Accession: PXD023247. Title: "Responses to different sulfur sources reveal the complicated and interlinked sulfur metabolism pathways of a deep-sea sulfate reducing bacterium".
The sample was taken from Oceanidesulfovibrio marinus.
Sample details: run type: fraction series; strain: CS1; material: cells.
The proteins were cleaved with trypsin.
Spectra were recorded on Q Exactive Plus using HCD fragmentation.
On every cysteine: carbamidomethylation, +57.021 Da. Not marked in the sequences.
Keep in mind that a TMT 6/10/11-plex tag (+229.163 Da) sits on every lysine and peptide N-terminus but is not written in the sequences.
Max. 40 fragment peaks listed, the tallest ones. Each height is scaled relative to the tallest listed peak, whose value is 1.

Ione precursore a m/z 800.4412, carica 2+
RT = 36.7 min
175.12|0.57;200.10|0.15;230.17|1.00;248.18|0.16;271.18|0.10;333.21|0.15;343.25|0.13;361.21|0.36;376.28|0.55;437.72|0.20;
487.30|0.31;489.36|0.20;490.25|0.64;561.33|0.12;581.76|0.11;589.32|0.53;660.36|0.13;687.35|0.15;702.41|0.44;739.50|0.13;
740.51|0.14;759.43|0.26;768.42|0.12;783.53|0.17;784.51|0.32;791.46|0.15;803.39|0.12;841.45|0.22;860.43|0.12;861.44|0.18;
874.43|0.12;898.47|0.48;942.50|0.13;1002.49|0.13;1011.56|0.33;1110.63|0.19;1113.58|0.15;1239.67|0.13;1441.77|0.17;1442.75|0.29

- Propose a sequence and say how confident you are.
  MEVLGPAGEAQLR
Confidence in the match: firm

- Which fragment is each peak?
  230.17 whole tag, 490.25 b2, 175.12 y1, 589.32 b3, 898.47 y9, 702.41 b4, 361.21 b1, 1011.56 y10, 487.30 y4, 759.43 b5, 841.45 y8, 1110.63 y11, 1113.58 b9, 333.21 a1, 200.10 internal AQ, 1239.67 y12, 561.33 a3, 271.18 y2-NH3

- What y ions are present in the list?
  y1, y4, y8, y9, y10, y11 and y12.